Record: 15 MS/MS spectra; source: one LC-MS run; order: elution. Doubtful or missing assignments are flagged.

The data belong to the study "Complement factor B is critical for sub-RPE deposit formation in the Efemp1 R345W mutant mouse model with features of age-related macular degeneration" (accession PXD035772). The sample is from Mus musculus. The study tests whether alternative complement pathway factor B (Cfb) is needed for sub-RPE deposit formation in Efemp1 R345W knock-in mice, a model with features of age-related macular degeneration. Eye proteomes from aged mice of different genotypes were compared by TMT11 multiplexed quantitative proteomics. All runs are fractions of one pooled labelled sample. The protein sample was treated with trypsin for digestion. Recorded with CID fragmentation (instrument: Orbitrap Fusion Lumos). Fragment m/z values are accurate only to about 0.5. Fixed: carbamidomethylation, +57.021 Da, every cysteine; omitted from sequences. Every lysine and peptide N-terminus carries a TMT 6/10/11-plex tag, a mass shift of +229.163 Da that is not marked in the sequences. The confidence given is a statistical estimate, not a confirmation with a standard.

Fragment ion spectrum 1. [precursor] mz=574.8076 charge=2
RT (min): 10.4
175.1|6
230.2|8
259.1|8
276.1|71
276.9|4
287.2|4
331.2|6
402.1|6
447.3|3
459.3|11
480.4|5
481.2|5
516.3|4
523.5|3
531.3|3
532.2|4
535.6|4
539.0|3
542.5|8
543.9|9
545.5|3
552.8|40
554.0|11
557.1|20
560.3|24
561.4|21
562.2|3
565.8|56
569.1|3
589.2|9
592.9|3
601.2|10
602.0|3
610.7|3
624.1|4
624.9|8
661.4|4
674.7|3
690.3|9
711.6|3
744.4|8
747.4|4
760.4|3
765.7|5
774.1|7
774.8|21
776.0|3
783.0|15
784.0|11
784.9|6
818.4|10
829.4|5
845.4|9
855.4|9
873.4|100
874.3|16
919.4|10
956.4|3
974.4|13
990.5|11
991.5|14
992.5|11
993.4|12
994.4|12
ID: TQTPSETR
Probability correct: 95%
Runners-up: -
What each peak is: y1+ = 175.1; y2-NH3+ = 259.1; y2+ = 276.1; b1+ = 331.2; b2+ = 459.3; a3+ = 532.2; b3+ = 560.3; parent-H2O++ = 565.8; y5+ = 589.2; y6+ = 690.3; b5+ = 744.4; y7+ = 818.4; a6+ = 845.4; b6-H2O+ = 855.4; b6+ = 873.4; b6+ isotope = 874.3; b7-H2O+ = 956.4; b7+ = 974.4

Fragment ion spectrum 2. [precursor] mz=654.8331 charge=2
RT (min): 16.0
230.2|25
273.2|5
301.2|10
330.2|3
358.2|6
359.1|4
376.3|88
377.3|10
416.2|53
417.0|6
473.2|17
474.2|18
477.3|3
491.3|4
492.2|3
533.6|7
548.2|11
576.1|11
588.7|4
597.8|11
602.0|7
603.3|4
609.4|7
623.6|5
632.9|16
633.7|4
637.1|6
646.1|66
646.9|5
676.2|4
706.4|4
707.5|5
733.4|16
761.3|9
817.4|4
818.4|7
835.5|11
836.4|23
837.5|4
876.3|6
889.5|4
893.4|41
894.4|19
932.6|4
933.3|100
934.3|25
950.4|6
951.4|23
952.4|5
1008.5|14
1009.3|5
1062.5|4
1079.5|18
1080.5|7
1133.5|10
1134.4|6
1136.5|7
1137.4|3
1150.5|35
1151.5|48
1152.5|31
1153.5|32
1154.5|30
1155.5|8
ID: ADCGQGDK
Probability correct: 99%
Runners-up: -
What each peak is: a1+ = 273.2; b1+ = 301.2; y1+ = 376.3; y1+ isotope = 377.3; b2+ = 416.2; b2+ isotope = 417.0; y2-H2O+ = 473.2; y2-NH3+ = 474.2; y2+ = 491.3; y3+ or a3+ = 548.2; b3+ = 576.1; parent-H2O++ = 646.1; y4+ = 676.2; y5+ = 733.4; b5+ = 761.3; b6+ = 818.4; y6-NH3+ = 876.3; y6+ = 893.4; y6+ isotope = 894.4; b7+ = 933.3; b7+ isotope = 934.3; y7+ = 1008.5; y7+ isotope = 1009.3

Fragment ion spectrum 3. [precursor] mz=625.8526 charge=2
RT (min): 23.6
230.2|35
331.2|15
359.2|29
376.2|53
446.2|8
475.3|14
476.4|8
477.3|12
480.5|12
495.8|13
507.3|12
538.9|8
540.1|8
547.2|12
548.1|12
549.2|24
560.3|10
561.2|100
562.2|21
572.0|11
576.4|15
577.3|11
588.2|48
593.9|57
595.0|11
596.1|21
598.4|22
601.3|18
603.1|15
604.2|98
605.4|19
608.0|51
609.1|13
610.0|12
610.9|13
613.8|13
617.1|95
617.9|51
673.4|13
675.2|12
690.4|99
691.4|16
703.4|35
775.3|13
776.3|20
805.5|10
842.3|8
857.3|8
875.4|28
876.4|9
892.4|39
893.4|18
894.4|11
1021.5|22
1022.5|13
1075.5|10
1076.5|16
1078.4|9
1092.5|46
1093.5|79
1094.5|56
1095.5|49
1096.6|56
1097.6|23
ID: ESDNTVK
Probability correct: 99%
Runners-up: -
What each peak is: a1+ = 331.2; b1+ = 359.2; y1+ = 376.2; b2+ = 446.2; y2+ = 475.3; b3+ = 561.2; b3+ isotope = 562.2; y3+ = 576.4; parent-H2O++ = 617.1; y4-NH3+ = 673.4; b4+ = 675.2; y4+ = 690.4; y4+ isotope = 691.4; b5+ = 776.3; y5+ = 805.5; b6-H2O+ = 857.3; b6+ = 875.4; b6+ isotope = 876.4; y6+ = 892.4; y6+ isotope = 893.4

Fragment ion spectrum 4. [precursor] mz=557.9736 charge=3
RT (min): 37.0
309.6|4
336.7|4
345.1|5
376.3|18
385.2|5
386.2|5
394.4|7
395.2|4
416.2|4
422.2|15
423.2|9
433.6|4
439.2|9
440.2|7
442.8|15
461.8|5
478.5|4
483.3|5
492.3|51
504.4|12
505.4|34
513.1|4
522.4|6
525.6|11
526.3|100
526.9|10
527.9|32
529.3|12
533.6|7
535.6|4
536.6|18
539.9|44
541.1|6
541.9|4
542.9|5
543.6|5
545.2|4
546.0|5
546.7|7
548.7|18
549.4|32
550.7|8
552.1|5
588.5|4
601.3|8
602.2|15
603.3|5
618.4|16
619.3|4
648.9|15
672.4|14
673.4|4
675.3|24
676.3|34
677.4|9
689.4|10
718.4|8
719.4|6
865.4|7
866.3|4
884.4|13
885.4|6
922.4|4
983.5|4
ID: QDEPGQVANQK
Probability correct: 99%
Runners-up: -
What each peak is: y1+ = 376.3; b6++ = 442.8; b7++ = 492.3; y2+ = 504.4; b8++ = 527.9; y3-NH3+ = 601.3; b3+ = 602.2; b3+ isotope = 603.3; y3+ = 618.4; y3+ isotope = 619.3; b10++ or y10-H2O++ = 648.9; y4-NH3+ = 672.4; y4-NH3+ isotope = 673.4; y4+ = 689.4; b6+ = 884.4; b6+ isotope = 885.4; b7+ = 983.5

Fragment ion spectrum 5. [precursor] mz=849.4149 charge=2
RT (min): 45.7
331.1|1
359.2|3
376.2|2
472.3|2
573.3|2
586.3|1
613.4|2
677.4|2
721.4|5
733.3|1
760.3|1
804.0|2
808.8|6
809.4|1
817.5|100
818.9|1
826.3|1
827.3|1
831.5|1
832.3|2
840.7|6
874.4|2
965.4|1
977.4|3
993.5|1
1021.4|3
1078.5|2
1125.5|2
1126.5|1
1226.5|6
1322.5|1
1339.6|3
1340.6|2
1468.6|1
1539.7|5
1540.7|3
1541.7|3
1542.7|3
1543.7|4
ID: EITCDEGCQK
Probability correct: 99%
Runners-up: -
What each peak is: a1+ = 331.1; b1+ = 359.2; y1+ = 376.2; b2+ = 472.3; b3+ = 573.3; y4+ = 721.4; b4+ = 733.3; y5-H2O+ = 832.3; b6+ = 977.4; y7+ = 1125.5; y7+ isotope = 1126.5; y8+ = 1226.5; y9+ = 1339.6; y9+ isotope = 1340.6

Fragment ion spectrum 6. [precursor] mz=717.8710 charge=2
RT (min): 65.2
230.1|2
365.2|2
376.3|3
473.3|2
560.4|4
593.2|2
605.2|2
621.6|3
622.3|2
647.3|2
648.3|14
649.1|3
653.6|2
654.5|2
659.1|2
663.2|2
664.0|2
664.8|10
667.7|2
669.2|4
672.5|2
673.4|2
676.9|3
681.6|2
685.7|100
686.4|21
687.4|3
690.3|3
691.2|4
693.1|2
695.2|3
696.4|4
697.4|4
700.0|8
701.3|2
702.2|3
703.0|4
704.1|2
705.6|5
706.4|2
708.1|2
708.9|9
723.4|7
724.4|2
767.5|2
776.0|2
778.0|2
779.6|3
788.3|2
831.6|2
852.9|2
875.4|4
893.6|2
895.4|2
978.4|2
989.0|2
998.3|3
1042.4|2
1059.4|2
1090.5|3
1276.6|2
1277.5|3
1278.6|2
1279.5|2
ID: YM[Oxidation]GDYPSK
Probability correct: 90%
Runners-up: -
What each peak is: a1+ = 365.2; y1+ = 376.3; y3+ = 560.4; parent-H2O++ = 708.9; y4+ = 723.4; y4+ isotope = 724.4; b5+ = 875.4

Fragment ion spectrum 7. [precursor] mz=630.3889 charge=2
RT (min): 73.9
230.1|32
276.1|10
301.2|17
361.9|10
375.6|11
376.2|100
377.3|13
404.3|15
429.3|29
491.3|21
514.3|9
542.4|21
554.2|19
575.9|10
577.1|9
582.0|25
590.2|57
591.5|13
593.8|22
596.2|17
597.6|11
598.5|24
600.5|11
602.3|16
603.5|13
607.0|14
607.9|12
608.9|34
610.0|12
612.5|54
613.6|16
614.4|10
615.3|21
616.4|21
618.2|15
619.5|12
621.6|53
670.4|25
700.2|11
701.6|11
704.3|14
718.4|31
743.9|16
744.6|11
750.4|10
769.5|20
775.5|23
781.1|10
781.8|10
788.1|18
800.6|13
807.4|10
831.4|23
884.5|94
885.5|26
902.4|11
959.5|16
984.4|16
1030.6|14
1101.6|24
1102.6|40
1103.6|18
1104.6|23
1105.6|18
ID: AQLQVDK
Probability correct: 99%
Runners-up: -
What each peak is: b1+ = 301.2; y1+ = 376.2; y1+ isotope = 377.3; b2+ = 429.3; y2+ = 491.3; a3+ = 514.3; b3+ = 542.4; y3+ = 590.2; parent-H2O++ = 621.6; b4+ = 670.4; y4+ = 718.4; b5+ = 769.5; y5+ = 831.4; b6+ = 884.5; b6+ isotope = 885.5; y6+ = 959.5

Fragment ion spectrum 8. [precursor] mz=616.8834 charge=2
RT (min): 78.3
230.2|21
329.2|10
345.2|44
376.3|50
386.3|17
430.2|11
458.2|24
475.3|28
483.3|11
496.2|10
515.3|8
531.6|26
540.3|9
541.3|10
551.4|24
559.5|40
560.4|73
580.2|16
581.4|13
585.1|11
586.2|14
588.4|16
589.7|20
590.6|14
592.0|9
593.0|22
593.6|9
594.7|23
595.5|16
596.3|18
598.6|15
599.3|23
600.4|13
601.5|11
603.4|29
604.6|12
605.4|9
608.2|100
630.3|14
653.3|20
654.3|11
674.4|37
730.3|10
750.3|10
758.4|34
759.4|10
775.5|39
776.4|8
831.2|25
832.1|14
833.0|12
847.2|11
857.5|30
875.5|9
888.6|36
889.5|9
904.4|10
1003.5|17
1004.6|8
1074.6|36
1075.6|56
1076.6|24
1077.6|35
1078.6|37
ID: DLTAQVK
Probability correct: 99%
Runners-up: -
What each peak is: b1+ = 345.2; y1+ = 376.3; a2+ = 430.2; b2+ = 458.2; y2+ = 475.3; b3-H2O+ = 541.3; b3+ = 559.5; y3+ = 603.4; y3+ isotope = 604.6; parent-H2O++ = 608.2; b4+ = 630.3; y4+ = 674.4; b5+ = 758.4; b5+ isotope = 759.4; y5+ = 775.5; y5+ isotope = 776.4; b6+ = 857.5; y6+ = 888.6; y6+ isotope = 889.5

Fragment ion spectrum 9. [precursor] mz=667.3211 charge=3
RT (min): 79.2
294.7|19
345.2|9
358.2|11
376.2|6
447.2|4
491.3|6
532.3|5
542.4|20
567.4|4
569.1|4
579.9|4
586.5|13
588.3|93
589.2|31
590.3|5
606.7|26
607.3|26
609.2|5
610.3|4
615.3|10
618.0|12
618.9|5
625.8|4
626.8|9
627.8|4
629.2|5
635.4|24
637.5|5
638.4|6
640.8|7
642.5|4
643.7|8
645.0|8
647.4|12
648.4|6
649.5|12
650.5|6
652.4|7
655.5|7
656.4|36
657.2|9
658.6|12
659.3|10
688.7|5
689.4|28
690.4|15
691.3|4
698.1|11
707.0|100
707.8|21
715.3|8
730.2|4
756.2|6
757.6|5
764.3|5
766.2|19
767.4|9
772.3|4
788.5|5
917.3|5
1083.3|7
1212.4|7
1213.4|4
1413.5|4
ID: CSCEPGYEVTPDK
Probability correct: 99%
Runners-up: -
What each peak is: y3++ = 294.7; y4++ = 345.2; y1-H2O+ = 358.2; y1+ = 376.2; y2+ = 491.3; b7++ = 542.4; y3+ = 588.3; y3+ isotope = 589.2; b8++ = 606.7; y9++ = 618.0; b9-H2O++ = 647.4; b9++ = 656.4; y4+ = 689.4; y4+ isotope = 690.4; b10-H2O++ = 698.1; b10++ = 707.0; b4+ = 766.2; b4+ isotope = 767.4; y5+ = 788.5; y6+ = 917.3; b7+ = 1083.3; b8+ = 1212.4; b8+ isotope = 1213.4

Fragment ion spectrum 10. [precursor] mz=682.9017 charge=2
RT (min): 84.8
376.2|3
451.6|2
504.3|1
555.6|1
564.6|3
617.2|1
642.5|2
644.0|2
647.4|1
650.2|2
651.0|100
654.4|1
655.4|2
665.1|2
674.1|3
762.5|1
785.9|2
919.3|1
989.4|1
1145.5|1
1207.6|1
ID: NLSM[Oxidation]AVQK
Probability correct: 75%
Runners-up: something unlisted, 25%
What each peak is: y1+ = 376.2; y2+ = 504.3

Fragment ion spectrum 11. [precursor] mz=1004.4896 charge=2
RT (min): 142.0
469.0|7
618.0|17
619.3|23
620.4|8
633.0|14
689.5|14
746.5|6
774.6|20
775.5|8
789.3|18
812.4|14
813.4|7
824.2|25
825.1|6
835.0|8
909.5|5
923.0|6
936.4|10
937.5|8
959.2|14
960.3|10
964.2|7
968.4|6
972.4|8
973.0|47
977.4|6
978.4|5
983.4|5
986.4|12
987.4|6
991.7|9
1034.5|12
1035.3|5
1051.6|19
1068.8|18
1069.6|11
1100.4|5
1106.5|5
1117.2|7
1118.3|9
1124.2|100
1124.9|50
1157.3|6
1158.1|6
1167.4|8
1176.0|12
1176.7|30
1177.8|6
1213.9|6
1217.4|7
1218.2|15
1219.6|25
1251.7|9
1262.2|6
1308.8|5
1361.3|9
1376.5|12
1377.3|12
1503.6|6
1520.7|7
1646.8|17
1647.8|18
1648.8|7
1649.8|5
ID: EEGEDLQSCLICVAR
Probability correct: 90%
Runners-up: -
What each peak is: b5+ = 789.3; b8-NH3+ = 1100.4; y9+ = 1106.5; y10+ = 1219.6; y13+ = 1520.7; b12-NH3+ = 1646.8; b12-NH3+ isotope = 1647.8

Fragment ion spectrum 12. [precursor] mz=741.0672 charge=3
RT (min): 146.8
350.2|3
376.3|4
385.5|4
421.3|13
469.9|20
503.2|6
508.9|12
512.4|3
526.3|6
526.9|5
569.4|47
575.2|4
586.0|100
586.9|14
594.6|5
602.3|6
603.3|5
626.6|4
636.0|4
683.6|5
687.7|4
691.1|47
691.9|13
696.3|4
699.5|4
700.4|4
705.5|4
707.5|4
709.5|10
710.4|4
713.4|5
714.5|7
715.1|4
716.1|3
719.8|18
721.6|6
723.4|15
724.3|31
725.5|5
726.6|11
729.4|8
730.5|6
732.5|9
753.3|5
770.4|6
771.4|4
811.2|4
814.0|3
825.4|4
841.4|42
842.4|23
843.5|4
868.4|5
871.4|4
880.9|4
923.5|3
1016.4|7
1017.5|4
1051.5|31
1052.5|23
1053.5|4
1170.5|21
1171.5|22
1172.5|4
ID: TGDVPAAPLPGPPNITM[Oxidation]ATR
Probability correct: 90%
Runners-up: -
What each peak is: b7++ = 421.3; b8++ = 469.9; b3+ = 503.2; y9++ = 508.9; y11++ = 586.0; b4+ = 602.3; y13++ = 691.1; b13-H2O++ or b13-NH3++ = 691.9; b5+ = 699.5; y14++ = 726.6; b6+ = 770.4; b7+ = 841.4; b7+ isotope = 842.4; y9+ = 1016.4; y9+ isotope = 1017.5; b9+ = 1051.5; b9+ isotope = 1052.5; y11+ = 1170.5

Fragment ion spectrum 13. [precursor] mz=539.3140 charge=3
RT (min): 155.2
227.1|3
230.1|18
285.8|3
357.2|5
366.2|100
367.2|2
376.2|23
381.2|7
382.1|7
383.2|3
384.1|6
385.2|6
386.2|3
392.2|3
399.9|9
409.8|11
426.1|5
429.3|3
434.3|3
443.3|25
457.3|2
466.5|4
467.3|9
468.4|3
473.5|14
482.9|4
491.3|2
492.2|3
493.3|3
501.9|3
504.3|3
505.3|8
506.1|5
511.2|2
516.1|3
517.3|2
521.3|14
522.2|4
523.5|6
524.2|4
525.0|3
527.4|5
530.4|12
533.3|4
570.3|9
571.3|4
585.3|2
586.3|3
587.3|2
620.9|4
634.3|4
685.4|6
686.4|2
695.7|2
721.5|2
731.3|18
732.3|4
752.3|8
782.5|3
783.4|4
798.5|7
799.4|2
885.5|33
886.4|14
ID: NLLDLSPEEK
Probability correct: 99%
Runners-up: -
What each peak is: y4++ = 366.2; y1+ = 376.2; b5++ = 399.9; y5++ = 409.8; a2+ = 429.3; b6++ = 443.3; b2+ = 457.3; y2+ = 505.3; b3+ = 570.3; y3+ = 634.3; b4+ = 685.4; b4+ isotope = 686.4; y4+ = 731.3; y4+ isotope = 732.3; b5+ = 798.5; b5+ isotope = 799.4; b6+ = 885.5; b6+ isotope = 886.4

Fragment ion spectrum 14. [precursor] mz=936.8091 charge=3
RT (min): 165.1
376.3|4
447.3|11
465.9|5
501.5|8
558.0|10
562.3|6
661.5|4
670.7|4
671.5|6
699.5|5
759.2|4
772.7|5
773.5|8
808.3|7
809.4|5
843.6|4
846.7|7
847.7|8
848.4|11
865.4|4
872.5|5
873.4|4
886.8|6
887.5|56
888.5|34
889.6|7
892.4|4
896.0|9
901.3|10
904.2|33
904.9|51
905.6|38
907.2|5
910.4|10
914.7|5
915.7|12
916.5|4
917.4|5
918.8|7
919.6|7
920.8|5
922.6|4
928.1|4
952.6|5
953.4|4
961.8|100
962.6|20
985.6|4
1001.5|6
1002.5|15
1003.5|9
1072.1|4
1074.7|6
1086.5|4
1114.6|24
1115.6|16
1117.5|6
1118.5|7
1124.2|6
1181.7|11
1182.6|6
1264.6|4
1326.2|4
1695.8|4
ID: RENTAEALPEGFFDDPEVDAK
Probability correct: 99%
Runners-up: -
What each peak is: y1+ = 376.3; y2+ = 447.3; b6++ = 465.9; b8++ = 558.0; y3+ = 562.3; y4+ = 661.5; b11++ = 699.5; y13++ = 848.4; y6+ = 887.5; y6+ isotope = 888.5; b14++ = 904.2; y14++ = 904.9; b15++ = 961.8; b7+ = 1001.5; y7+ = 1002.5; y7+ isotope = 1003.5; b17++ = 1074.7; b8+ = 1114.6; b8+ isotope = 1115.6; y8+ = 1117.5; b18++ = 1124.2; b19++ = 1181.7; y9+ = 1264.6

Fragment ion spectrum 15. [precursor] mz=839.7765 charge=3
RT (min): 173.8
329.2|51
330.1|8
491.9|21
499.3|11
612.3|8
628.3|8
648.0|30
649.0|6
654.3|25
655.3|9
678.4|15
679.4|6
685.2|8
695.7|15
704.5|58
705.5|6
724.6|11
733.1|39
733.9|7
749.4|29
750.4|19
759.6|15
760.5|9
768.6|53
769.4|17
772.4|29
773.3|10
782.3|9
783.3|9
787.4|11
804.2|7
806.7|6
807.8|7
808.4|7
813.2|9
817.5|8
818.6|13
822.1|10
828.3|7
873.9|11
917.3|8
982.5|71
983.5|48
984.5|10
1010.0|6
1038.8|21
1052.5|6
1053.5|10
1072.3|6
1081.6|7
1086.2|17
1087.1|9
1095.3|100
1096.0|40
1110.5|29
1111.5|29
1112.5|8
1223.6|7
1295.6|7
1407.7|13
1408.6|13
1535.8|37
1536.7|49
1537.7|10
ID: SFTLASSENQLGAPISGEGLPGR
Probability correct: 99%
Runners-up: -
What each peak is: y3+ = 329.2; y10++ = 491.9; y5+ = 499.3; y13++ = 612.3; y6+ = 628.3; b10++ = 648.0; b4+ = 678.4; b4+ isotope = 679.4; y7+ = 685.2; b11++ = 704.5; b12++ or y15++ = 733.1; b5+ = 749.4; b13-H2O++ = 759.6; b13++ = 768.6; y8+ = 772.4; y8+ isotope = 773.3; b14-H2O++ = 807.8; b15++ = 873.9; b16++ = 917.3; y10+ = 982.5; y10+ isotope = 983.5; b18++ = 1010.0; b19++ = 1038.8; b8+ = 1052.5; y11+ = 1053.5; b20-H2O++ = 1086.2; b20++ = 1095.3; y12+ = 1110.5; y13+ = 1223.6; b11+ = 1407.7; b11+ isotope = 1408.6; b13+ = 1535.8